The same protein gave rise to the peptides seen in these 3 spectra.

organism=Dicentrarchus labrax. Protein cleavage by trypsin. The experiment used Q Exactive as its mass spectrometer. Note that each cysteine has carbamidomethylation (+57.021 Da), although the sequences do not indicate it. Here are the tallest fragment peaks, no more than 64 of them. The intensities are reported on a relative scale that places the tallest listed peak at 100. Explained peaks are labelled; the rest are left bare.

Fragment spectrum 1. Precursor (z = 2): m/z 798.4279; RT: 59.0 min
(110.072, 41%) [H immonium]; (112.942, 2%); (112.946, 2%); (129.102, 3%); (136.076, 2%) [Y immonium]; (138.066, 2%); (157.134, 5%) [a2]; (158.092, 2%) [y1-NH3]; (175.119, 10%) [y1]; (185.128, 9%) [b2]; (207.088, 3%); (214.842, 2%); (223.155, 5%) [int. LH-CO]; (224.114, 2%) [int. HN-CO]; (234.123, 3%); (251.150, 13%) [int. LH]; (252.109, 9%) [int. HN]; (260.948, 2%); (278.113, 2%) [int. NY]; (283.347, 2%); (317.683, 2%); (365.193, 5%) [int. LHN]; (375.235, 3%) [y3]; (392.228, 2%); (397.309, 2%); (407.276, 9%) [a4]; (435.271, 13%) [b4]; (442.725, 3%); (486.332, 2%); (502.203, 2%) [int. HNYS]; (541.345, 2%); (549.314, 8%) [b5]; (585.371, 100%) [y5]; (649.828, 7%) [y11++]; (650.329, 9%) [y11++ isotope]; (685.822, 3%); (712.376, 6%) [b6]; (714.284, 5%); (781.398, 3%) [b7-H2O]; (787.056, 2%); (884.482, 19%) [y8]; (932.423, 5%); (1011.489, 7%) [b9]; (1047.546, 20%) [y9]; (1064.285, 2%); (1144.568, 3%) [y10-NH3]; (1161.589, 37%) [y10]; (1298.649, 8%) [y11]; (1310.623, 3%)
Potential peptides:
1. AILHNYSPDPITVR, 0.99

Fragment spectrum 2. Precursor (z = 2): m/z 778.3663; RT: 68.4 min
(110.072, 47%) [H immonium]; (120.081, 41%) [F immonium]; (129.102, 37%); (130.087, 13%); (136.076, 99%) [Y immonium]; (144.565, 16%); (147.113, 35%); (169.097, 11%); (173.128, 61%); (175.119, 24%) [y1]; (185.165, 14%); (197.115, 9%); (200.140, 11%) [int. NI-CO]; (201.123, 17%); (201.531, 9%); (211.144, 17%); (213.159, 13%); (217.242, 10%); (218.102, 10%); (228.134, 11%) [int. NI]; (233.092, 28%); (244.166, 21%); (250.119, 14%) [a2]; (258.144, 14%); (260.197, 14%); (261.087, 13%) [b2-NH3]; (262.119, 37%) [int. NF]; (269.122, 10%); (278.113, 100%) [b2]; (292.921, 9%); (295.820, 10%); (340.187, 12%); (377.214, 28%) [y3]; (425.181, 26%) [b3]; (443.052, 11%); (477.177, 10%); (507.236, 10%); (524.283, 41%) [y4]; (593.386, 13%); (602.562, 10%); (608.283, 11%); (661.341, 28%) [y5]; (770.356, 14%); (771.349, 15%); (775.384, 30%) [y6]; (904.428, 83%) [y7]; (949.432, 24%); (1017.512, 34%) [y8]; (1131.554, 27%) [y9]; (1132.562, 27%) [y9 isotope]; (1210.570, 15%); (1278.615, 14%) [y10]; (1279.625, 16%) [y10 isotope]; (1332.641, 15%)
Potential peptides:
1. YNFNIENHFTTR, 0.99

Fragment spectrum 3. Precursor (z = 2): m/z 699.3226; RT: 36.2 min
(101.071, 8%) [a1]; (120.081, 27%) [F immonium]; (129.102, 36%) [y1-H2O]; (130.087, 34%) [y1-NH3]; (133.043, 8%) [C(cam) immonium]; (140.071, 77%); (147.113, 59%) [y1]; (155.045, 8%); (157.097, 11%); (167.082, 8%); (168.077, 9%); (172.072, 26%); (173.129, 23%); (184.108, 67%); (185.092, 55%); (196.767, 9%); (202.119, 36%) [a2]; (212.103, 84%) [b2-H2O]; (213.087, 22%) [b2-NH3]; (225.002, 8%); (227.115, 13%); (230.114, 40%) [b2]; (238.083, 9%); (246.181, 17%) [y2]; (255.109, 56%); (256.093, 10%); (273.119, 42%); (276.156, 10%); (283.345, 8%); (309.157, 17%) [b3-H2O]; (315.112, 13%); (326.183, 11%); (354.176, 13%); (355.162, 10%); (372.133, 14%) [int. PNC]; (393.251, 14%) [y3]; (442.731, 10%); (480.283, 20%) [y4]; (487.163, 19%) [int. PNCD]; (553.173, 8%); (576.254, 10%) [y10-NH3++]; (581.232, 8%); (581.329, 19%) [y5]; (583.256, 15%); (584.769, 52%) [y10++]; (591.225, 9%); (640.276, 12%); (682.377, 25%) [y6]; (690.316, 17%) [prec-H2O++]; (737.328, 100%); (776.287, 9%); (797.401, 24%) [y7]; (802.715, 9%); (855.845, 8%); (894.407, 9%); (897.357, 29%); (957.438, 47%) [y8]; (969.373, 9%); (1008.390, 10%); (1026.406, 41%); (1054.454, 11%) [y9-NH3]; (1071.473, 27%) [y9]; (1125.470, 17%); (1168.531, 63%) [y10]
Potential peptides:
1. QTPNCDTTSFVK, 0.99

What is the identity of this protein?
Complement component c3-1 (C3, F8R8R0).